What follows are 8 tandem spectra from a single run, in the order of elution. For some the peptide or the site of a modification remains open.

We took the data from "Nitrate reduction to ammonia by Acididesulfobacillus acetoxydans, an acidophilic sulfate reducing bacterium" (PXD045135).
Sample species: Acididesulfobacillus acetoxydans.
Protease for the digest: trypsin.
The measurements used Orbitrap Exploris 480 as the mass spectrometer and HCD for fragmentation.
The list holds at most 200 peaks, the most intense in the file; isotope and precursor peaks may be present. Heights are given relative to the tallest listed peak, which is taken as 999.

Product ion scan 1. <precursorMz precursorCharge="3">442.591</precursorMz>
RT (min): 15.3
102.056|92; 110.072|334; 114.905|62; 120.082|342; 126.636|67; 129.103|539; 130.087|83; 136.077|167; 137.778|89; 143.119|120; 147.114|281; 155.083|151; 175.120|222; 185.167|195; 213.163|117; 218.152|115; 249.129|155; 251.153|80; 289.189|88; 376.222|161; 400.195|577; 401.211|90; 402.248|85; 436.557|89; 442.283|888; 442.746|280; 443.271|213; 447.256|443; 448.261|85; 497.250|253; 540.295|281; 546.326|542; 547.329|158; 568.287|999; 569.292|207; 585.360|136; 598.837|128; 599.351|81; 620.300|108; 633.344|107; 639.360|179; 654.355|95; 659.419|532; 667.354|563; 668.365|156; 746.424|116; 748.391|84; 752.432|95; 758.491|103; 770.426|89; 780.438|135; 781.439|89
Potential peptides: {"RAGDPAVLVASAAK": "99%"}
Modified residues: none
Share of listed intensity explained: 60%
Backbone bonds with an ion: 10 of 13
Peak annotations: y1-H2O 129.103; y1-NH3 130.087; y1 147.114; int VL-CO 185.167; int VL 213.163; y2 218.152; b5²⁺ 249.129; y3 289.189; y4 376.222; b4 400.195; y5 447.256; y5 13C 448.261; b5 497.250; a6 540.295; y6 546.326; y6 13C 547.329; b6 568.287; b6 13C 569.292; a7 639.360; y7 659.419; b7 667.354; y8 758.491; b8 780.438; b8 13C 781.439

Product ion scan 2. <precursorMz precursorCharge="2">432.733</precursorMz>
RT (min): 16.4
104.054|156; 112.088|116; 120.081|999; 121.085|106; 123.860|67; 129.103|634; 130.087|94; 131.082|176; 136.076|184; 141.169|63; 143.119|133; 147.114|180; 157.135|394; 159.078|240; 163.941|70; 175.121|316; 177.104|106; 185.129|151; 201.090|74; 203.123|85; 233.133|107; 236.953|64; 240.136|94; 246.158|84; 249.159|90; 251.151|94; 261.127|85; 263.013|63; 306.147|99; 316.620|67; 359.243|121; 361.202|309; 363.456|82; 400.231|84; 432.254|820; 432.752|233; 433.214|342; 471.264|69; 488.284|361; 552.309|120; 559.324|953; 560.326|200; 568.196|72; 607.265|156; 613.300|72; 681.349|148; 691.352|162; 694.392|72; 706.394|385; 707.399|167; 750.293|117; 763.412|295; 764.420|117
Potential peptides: {"TGFAEIAR": "99%"}
Modified residues: none
Share of listed intensity explained: 51%
Backbone bonds with an ion: 7 of 7
Peak annotations: imm. R-NH3 112.088; imm. F 120.081; imm. F 13C 121.085; a2 131.082; int IA-CO 157.135; b2 159.078; y1 175.121; int IA 185.129; int AE 201.090; y2 246.158; b3 306.147; y3 359.243; y4-NH3 471.264; y4 488.284; y5 559.324; y5 13C 560.326; y6 706.394; y6 13C 707.399; y7 763.412; y7 13C 764.420

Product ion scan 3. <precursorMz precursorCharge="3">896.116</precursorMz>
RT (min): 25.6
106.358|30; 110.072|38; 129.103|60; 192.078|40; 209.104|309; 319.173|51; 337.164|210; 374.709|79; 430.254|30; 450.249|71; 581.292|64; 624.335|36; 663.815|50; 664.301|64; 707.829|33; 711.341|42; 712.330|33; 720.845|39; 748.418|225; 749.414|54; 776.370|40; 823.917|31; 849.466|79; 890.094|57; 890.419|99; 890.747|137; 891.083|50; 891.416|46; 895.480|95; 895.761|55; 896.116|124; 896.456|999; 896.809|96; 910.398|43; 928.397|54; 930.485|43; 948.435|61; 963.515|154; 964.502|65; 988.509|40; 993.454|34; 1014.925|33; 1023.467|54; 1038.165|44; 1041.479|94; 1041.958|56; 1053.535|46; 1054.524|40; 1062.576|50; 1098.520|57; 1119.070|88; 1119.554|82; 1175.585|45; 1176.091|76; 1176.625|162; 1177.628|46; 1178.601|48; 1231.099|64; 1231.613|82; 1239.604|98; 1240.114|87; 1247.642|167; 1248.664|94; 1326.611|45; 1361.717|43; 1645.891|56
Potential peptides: {"AHQIMMDTIGNNIANVNTPGFKGSR": "99%"}
Modified residues: none
Share of listed intensity explained: 51%
Backbone bonds with an ion: 17 of 24
Peak annotations: imm. H 110.072; b2 209.104; y3 319.173; b3 337.164; y7²⁺ 374.709; b4 450.249; b5 581.292; y12²⁺ 624.335; b12²⁺ 663.815; b13-H2O²⁺ 711.341; b6 712.330; y7 748.418; y8 849.466; prec-H2O³⁺ 890.094; prec³⁺ 896.116; b8-H2O 910.398; b8 928.397; y18²⁺ 930.485; y9 963.515; b9-H2O 1023.467; b9 1041.479; y20²⁺ 1053.535; y10 1062.576; b10 1098.520; y21²⁺ 1119.070; y22²⁺ 1175.585; b22-NH3²⁺ 1176.091; y11 1176.625; y11 13C 1177.628; y23-NH3²⁺ 1231.099; y23²⁺ 1239.604; y23²⁺ 13C 1240.114; y12 1247.642; b12 1326.611

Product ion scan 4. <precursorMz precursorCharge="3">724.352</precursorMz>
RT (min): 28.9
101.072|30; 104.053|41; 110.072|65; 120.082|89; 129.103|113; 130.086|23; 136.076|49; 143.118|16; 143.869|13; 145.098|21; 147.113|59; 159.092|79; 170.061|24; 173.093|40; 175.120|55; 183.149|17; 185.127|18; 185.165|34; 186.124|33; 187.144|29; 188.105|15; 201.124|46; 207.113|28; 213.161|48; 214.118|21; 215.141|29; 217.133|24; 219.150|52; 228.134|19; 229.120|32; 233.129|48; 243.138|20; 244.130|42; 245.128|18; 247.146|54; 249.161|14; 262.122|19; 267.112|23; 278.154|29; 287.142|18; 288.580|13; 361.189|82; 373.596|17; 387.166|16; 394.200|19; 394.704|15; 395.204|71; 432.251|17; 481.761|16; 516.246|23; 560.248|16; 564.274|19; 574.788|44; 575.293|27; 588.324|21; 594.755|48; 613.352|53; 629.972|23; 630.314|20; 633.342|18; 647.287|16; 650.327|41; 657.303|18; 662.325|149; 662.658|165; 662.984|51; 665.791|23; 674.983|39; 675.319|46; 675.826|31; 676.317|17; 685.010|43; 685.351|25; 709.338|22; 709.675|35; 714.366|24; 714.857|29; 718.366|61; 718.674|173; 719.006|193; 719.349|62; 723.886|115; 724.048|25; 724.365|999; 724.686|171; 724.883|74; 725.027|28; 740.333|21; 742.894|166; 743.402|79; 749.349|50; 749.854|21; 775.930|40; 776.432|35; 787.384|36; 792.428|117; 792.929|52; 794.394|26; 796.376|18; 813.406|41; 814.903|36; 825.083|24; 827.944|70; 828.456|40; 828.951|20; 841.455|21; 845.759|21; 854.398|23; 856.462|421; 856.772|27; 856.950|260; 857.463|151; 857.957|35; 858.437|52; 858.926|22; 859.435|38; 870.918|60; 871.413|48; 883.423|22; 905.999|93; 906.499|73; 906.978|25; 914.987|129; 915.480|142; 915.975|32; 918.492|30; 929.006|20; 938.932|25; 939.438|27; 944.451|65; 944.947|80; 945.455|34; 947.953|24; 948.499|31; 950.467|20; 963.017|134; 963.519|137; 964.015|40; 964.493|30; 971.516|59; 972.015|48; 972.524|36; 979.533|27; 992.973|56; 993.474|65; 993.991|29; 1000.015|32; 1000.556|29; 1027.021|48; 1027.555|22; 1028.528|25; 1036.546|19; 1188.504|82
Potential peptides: {"WPFDKFSDADRELGTQMK": "99%"}
Modified residues: none
Share of listed intensity explained: 22%
Backbone bonds with an ion: 11 of 17
Peak annotations: imm. Q 101.072; imm. M 104.053; imm. F 120.082; y1-H2O 129.103; y1-NH3 130.086; y1 147.113; imm. W 159.092; y4-H2O²⁺ 245.128; y2 278.154; y8²⁺ 481.761; y5 564.274; y10²⁺ 574.788; y10²⁺ 13C 575.293; y16³⁺ 629.972; b5-NH3 657.303; y17³⁺ 662.325; y17³⁺ 13C 662.658; prec-NH3³⁺ 718.674; prec-NH3³⁺ 13C 719.006; y13²⁺ 749.349; y13²⁺ 13C 749.854; y14²⁺ 813.406; y15²⁺ 870.918; y15²⁺ 13C 871.413; b15²⁺ 883.423; b16-NH3²⁺ 938.932; b16-NH3²⁺ 13C 939.438; y16²⁺ 944.451; y16²⁺ 13C 944.947; y16²⁺ 13C2 945.455; y17²⁺ 992.973; y17²⁺ 13C 993.474

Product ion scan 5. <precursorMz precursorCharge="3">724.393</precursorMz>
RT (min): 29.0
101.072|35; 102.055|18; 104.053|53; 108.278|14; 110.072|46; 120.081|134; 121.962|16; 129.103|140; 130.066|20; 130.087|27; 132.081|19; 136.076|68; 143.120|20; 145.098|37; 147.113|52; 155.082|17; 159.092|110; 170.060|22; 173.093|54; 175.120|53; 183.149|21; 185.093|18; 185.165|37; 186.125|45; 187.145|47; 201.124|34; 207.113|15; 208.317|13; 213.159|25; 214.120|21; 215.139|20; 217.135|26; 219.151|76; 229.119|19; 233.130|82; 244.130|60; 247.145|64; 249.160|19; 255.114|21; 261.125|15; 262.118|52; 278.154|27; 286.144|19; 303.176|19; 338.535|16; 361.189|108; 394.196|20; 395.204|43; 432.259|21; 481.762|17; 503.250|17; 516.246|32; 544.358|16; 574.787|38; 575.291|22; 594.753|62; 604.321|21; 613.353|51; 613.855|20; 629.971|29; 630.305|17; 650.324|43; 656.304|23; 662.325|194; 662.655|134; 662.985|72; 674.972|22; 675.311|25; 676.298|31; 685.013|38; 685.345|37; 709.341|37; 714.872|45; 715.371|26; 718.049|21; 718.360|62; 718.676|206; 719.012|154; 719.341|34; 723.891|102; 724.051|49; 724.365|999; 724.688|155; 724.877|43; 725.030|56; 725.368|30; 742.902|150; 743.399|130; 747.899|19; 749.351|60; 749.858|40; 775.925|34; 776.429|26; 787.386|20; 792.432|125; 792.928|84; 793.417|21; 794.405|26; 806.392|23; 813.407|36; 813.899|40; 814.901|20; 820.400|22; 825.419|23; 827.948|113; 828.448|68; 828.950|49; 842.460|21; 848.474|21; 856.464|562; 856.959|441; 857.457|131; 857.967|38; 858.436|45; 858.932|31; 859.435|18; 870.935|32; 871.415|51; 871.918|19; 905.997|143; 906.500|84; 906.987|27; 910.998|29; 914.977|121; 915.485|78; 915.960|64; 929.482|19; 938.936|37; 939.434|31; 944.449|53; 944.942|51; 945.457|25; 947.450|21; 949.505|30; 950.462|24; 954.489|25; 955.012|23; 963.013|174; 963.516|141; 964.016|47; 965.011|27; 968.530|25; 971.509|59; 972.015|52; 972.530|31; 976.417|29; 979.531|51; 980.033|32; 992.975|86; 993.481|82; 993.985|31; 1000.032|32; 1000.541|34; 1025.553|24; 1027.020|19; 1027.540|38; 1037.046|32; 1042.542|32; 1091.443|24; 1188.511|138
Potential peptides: {"VFNVGAVGSDNIRPQELLSR": "90%"}
Modified residues: none
Share of listed intensity explained: 33%
Backbone bonds with an ion: 8 of 19
Peak annotations: imm. Q 101.072; imm. E 102.055; imm. F 120.081; y1 175.120; a2 219.151; int VGS 244.130; b2 247.145; b3 361.189; y10²⁺ 613.353; y10²⁺ 13C 613.855; y13²⁺ 742.902; y13²⁺ 13C 743.399; y14²⁺ 792.432; y14²⁺ 13C 792.928; y15²⁺ 827.948; y15²⁺ 13C 828.448; y15²⁺ 13C2 828.950; y16²⁺ 856.464; y16²⁺ 13C 856.959; y16²⁺ 13C2 857.457; y17²⁺ 905.997; y17²⁺ 13C 906.500; y18-NH3²⁺ 954.489; y18²⁺ 963.013; y18²⁺ 13C 963.516; y18²⁺ 13C2 964.016; y19-H2O²⁺ 1027.540

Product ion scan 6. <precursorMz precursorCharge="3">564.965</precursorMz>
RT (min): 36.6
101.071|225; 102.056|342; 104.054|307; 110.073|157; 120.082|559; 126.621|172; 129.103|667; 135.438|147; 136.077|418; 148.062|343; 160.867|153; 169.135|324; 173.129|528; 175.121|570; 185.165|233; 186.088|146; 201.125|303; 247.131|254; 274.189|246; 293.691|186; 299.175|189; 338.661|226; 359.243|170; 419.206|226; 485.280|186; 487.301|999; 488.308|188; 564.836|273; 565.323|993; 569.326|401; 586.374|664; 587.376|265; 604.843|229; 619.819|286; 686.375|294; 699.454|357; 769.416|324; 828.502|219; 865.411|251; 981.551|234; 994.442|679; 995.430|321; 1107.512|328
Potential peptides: {"GYDREMLELVQAIR": "90%"}
Modified residues: none
Share of listed intensity explained: 42%
Backbone bonds with an ion: 6 of 13
Peak annotations: imm. Q 101.071; imm. E 102.056; imm. M 104.054; imm. Y 136.077; y1 175.121; y5²⁺ 293.691; int VQA 299.175; y3 359.243; y4 487.301; y4 13C 488.308; y5 586.374; y5 13C 587.376; y6 699.454; y7 828.502; b8 994.442; b9 1107.512

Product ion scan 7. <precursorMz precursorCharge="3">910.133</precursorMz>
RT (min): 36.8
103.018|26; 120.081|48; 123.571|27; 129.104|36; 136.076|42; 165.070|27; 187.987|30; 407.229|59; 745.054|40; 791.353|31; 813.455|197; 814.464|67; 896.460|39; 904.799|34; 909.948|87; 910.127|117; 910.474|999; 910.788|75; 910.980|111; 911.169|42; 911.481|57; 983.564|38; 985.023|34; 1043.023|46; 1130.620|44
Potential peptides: {"M[Oxidation]QGYNVLHPIGWDAFGLPAENAAIK": "60%"}
Peak annotations: imm. F 120.081; y1-H2O 129.104; imm. Y 136.076; y8²⁺ 407.229; b14-NH3²⁺ 791.353; y8 813.455; y8 13C 814.464; prec³⁺ 910.127; y10 983.564; y11 1130.620

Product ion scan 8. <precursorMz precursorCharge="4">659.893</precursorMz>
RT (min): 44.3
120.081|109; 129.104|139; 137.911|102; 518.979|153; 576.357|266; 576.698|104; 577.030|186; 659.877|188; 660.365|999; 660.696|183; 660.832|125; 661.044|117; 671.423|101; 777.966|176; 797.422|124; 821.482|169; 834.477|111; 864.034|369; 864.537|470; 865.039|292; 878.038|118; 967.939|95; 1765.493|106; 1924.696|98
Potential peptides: {"QQLALDQLPGTLAVLLKYPKDLAK": "60%"}
Peak annotations: y1-H2O 129.104; y16³⁺ 576.357; y12-NH3²⁺ 671.423; b7 797.422; y7 834.477; y16²⁺ 864.034; y16²⁺ 13C 864.537; y16²⁺ 13C2 865.039